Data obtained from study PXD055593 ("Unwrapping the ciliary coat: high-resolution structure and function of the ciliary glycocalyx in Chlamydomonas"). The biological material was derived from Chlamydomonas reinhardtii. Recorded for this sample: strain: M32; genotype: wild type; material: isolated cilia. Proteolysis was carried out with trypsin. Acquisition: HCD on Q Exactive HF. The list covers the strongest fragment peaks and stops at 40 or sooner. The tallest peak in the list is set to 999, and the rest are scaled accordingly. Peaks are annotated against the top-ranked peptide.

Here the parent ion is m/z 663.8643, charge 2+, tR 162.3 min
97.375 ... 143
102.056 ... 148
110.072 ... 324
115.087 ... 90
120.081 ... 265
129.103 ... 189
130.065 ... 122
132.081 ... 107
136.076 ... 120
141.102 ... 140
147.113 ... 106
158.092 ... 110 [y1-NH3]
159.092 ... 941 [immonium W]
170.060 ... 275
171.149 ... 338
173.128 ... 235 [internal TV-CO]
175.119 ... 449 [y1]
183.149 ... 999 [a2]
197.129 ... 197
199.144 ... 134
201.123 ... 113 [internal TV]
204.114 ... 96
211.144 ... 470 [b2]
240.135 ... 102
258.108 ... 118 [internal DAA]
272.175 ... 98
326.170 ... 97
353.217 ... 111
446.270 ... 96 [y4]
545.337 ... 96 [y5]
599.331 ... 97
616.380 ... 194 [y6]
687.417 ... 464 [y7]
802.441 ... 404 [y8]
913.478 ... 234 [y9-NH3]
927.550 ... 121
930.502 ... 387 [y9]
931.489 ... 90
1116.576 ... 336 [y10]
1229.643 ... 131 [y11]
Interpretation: PLWQDAAVATVR, confident
Modified residues: none
Molecular formula: C60H95N17O17
Calculated monoisotopic mass: 1325.7092 Da
Error: +3.7 ppm
Intensity explained: 62%
Cleavages seen: 9 of 11
From protein: Uncharacterized protein (CHLRE_04g215250v5, A0A2K3DTS5)
Precursor neutral mass: 1325.714 Da
Termini: one end was not made by the enzyme
Stretches of unproven order: A9-V11